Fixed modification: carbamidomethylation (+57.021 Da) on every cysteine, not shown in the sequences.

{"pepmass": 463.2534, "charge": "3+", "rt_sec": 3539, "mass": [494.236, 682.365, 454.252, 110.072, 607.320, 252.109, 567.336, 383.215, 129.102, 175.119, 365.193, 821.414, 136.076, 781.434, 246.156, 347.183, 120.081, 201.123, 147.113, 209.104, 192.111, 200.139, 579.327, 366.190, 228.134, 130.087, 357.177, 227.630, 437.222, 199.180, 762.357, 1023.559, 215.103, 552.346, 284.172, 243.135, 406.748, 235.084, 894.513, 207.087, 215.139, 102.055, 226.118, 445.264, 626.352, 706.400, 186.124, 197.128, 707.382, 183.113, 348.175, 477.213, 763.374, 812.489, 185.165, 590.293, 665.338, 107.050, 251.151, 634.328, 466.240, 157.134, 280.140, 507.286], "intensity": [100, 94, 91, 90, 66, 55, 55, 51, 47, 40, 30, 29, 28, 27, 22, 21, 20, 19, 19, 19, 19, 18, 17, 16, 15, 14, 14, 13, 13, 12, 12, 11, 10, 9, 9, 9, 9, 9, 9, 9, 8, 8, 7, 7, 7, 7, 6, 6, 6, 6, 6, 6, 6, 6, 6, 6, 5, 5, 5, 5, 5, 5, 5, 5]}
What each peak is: {"175.119": "y1 +R", "246.156": "y2 +A", "383.215": "y3 +H", "192.111": "y3++", "454.252": "y4 +A", "227.630": "y4++", "567.336": "y5 +I", "284.172": "y5++", "682.365": "y6 +D", "781.434": "y7 +V", "894.513": "y8 +I", "1023.559": "y9 +E", "252.109": "b2 +HN", "365.193": "b3 +I", "494.236": "b4 +E", "607.320": "b5 +I", "821.414": "b7 +VD", "366.190": "y3-NH3", "437.222": "y4-NH3", "665.338": "y6-NH3", "235.084": "b2-NH3", "347.183": "b3-H2O", "477.213": "b4-NH3", "590.293": "b5-NH3", "466.240": "a4", "579.327": "a5", "200.139": "int. NI-CO", "209.104": "int. AH", "215.103": "int. VD", "215.139": "int. IE-CO", "228.134": "int. NI", "243.135": "int. IE", "280.140": "int. AHA", "357.177": "int. NIE", "102.055": "imm(E)", "110.072": "imm(H)"}
Proposed sequence: HNIEIVDIAHAR
Est. probability: 99%
PTMs: none; Elemental formula: C60H98N20O18; Theoretical neutral mass: 1386.7368 Da; Precursor error: +1.1 ppm; Bonds covered: 10 of 11; Precursor neutral mass: 1386.738 Da

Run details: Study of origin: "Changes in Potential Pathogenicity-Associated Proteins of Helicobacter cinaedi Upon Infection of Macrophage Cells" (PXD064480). The origin of the sample is Helicobacter cinaedi CCUG 18818 = ATCC BAA-847. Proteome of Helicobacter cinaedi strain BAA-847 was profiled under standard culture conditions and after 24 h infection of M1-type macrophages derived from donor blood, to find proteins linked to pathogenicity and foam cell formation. Conditions of this sample: strain: ATCC BAA-847. The protein sample was treated with trypsin for digestion. Which instrument? Q Exactive HF.